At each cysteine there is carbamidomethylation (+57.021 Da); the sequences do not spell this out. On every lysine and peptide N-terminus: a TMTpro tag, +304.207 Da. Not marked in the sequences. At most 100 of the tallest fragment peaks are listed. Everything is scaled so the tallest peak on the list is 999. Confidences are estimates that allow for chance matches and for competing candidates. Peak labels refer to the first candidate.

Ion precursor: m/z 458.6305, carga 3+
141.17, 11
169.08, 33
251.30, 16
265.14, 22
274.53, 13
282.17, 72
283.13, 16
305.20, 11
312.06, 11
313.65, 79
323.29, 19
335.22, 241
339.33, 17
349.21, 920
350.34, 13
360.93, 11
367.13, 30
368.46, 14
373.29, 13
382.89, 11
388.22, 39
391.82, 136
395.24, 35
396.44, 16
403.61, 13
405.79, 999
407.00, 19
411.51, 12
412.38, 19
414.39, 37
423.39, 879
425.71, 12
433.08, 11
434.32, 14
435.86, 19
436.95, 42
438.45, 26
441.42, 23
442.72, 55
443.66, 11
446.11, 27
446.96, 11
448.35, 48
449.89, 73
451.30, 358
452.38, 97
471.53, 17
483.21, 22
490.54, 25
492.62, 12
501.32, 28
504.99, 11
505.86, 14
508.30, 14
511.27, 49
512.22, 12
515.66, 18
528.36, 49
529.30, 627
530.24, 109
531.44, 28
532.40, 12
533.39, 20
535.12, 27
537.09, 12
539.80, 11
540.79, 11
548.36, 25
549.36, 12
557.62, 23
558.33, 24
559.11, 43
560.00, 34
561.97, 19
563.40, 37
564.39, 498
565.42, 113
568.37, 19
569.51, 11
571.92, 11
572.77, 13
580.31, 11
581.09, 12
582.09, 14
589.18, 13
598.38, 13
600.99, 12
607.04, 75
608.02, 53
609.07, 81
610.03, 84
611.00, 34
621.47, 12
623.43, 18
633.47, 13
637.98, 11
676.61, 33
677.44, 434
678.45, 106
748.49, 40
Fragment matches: [(405.79, "b5++"), (349.21, "b4++"), (423.39, "y5++"), (529.30, "b2+"), (564.39, "y2+"), (677.44, "y3+"), (451.30, "y1+"), (565.42, "y2+ iso1"), (530.24, "b2+ iso1"), (678.45, "y3+ iso1"), (452.38, "y1+ iso1"), (313.65, "b3++"), (511.27, "b2-H2O+"), (748.49, "y4+"), (501.32, "a2+"), (265.14, "b2++"), (512.22, "b2-H2O+ iso1")]
Proposed sequence: SHPALLK - secure
PTMs: only the fixed ones; Formula: C51[13C]14H110N12[15N]4O15; Calculated monoisotopic mass: 1372.8688 Da; Explained intensity: 70%; Cleavages seen: 5 of 6; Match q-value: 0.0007; Source protein: 4-aminobutyrate aminotransferase, mitochondrial (ABAT, P80404); Taxon: Homo sapiens; Neutral mass: 1372.870 Da; Order not shown by the fragments: S1-H2

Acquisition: Derived from Homo sapiens. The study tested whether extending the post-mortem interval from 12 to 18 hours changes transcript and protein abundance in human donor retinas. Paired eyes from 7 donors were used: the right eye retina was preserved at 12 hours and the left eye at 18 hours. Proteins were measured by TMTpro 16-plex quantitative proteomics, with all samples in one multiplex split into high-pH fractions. Digestion protease: trypsin. Precursors were fragmented using CID; instrument: Orbitrap Eclipse. MS2 resolution: low (0.5 m/z tolerance).